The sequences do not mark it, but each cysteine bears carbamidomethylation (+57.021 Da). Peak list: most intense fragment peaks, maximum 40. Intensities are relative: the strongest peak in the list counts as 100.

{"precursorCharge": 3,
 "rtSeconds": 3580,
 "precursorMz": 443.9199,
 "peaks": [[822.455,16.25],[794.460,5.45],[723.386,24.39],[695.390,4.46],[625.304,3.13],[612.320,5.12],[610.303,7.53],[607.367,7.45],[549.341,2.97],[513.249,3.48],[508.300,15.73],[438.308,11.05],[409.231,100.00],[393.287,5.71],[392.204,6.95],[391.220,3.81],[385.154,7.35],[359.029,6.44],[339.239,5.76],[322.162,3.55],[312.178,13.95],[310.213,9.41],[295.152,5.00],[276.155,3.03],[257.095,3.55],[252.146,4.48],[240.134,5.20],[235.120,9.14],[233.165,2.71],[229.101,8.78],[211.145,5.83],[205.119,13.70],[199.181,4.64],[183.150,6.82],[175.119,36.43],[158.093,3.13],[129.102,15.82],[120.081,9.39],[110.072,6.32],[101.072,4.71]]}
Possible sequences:
1. CLQ[Ammonia-loss]KPLVVPHR 70%
Precursor neutral mass: 1328.738 Da
Ions assigned: 175.119: y1+ | 312.178: y2+ | 409.231: y3+ | 205.119: y3++ | 508.300: y4+ | 607.367: y5+ | 385.154: b3+ | 513.249: b4+ | 610.303: b5+ | 723.386: b6+ | 822.455: b7+ | 158.093: y1-NH3+ | 295.152: y2-NH3+ | 391.220: y3-H2O+ | 392.204: y3-NH3+ | 695.390: a6+ | 794.460: a7+ | 183.150: PL-CO internal | 211.145: PL internal | 235.120: PH internal | 240.134: Q[Ammonia-loss]K internal | 310.213: PLV internal | 339.239: KPL internal | 438.308: KPLV internal | 110.072: Imm-H

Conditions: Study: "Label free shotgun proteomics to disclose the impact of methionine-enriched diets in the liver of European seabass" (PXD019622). The analysed material came from Dicentrarchus labrax. Sample conditions: material: liver; time: 85 days of feeding. Proteins were digested with trypsin. Spectra from Q Exactive.